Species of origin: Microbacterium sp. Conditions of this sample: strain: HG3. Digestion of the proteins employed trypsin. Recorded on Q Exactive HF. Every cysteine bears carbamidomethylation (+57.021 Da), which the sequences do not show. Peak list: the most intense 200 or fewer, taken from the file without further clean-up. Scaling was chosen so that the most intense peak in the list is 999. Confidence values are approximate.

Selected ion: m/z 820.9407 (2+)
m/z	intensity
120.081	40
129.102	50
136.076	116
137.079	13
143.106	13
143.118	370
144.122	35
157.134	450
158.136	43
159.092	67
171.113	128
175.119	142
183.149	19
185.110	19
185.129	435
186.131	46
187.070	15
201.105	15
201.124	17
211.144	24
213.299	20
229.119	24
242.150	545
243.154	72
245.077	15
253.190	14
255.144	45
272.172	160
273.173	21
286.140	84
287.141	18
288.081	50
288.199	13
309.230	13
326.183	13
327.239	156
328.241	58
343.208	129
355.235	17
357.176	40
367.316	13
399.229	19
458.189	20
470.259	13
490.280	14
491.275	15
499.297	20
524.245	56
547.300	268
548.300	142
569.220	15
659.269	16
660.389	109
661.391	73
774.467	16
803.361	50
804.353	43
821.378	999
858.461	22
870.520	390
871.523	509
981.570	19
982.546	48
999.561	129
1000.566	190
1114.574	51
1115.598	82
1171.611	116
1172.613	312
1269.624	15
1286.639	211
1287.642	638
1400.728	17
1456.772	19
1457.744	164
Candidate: ALGIDGDEPIIGFAPR
Estimated confidence: 90%
Calculated mass: 1639.8570 Da
Share of listed intensity explained: 56%
Backbone bonds with an ion: 12 of 15
Measured neutral mass: 1639.867 Da
Residues whose order the peaks leave open: A1-L2, G6-D7, P9-I10
Peaks accounted for:
m/z 120.081: imm(F)
m/z 143.118: int(LG-CO)
m/z 144.122: int(LG-CO) isotope
m/z 157.134: a2
m/z 158.136: a2 isotope
m/z 171.113: int(LG)
m/z 175.119: y1
m/z 183.149: int(PI-CO)
m/z 185.129: b2
m/z 186.131: b2 isotope
m/z 201.124: int(ID-CO)
m/z 211.144: int(PI)
m/z 229.119: int(ID)
m/z 242.150: b3
m/z 243.154: b3 isotope
m/z 245.077: int(DE)
m/z 255.144: y2-NH3
m/z 272.172: y2
m/z 273.173: y2 isotope
m/z 286.140: int(GID)
m/z 287.141: int(GID) isotope
m/z 288.081: int(DGD)
m/z 326.183: y3-NH3
m/z 327.239: a4
m/z 328.241: a4 isotope
m/z 343.208: y3
m/z 355.235: b4
m/z 470.259: b5
m/z 490.280: y4
m/z 491.275: y9-H2O++
m/z 547.300: y5
m/z 548.300: y5 isotope
m/z 660.389: y6
m/z 661.391: y6 isotope
m/z 870.520: y8
m/z 982.546: y9-NH3
m/z 999.561: y9
m/z 1171.611: y11
m/z 1269.624: y12-NH3
m/z 1286.639: y12